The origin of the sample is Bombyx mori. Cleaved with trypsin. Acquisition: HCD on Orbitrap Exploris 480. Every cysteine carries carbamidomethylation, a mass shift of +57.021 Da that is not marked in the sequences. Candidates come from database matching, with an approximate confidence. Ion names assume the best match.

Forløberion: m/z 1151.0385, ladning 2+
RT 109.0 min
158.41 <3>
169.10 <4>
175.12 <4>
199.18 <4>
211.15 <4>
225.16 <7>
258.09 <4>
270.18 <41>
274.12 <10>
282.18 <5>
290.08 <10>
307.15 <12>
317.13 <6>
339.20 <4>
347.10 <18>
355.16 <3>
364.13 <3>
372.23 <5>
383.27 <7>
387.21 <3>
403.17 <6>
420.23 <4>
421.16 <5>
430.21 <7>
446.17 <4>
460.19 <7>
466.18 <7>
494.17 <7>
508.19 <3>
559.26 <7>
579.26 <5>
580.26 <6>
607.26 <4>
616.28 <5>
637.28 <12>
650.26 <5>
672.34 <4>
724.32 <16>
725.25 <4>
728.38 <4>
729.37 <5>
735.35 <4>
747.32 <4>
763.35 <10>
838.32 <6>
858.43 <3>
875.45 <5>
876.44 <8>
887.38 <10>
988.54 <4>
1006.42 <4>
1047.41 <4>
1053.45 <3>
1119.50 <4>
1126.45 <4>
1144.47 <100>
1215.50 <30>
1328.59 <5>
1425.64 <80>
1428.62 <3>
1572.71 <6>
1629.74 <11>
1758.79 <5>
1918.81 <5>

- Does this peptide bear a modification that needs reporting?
  Modifications to report: none.

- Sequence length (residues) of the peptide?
  20 amino acid residues.

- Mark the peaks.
  169.10: AP internal; 211.15: PL internal; 258.09: PC internal; 270.18: b3; 274.12: IC internal; 282.18: PLA internal; 290.08: CE internal; 307.15: y2; 347.10: CEG internal; 383.27: b4; 387.21: IIC internal; 403.17: ICE internal; 420.23: y3; 421.16: PCY internal; 460.19: ICEG internal; 494.17: CEGF internal; 508.19: PCYS internal; 580.26: y4; 637.28: y5; 672.34: b6; 724.32: y6; 725.25: PCYSGC internal; 729.37: b7; 858.43: b8-H2O; 876.44: b8; 887.38: y7; 1047.41: y8; 1126.45: y9-H2O; 1144.47: y9; 1215.50: y10; 1328.59: y11; 1425.64: y12; 1572.71: y13; 1629.74: y14; 1758.79: y15; 1918.81: y16

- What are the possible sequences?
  {"GVIICEGFPLAPCYSGCICK": "99%"}

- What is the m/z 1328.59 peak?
  The identity of the m/z 1328.59 peak is y11: the last 11 residues (LAPCYSGCICK), charge 1+.

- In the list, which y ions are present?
  y2, y3, y4, y5, y6, y7, y8, y9, y10, y11, y12, y13, y14, y15 and y16.

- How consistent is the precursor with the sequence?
  Theoretical m/z = 1151.0304, thus error = +7.1 ppm.

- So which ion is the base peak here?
  The peak at m/z 1144.47 is y9: the last 9 residues (PCYSGCICK), charge 1+.